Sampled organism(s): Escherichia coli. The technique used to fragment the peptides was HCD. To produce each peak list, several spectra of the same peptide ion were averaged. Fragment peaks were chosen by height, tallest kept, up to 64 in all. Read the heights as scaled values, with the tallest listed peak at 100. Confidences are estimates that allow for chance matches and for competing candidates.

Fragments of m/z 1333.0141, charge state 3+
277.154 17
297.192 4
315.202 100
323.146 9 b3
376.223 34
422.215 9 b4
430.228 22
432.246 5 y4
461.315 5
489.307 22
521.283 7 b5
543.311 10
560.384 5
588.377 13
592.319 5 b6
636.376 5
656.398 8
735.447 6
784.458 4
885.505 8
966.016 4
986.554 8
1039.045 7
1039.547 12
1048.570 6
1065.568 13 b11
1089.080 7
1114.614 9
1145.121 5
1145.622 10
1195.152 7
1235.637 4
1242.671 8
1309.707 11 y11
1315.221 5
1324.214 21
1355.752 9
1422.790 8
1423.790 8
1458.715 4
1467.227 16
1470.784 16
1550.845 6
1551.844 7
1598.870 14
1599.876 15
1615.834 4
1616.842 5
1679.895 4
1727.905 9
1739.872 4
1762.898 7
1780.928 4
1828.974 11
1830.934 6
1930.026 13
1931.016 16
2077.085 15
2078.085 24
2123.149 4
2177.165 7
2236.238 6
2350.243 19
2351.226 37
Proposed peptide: GHQVVASSSLVPHNDPTLLFTNAGMNQFKDVFLGLDK - tentative, 60%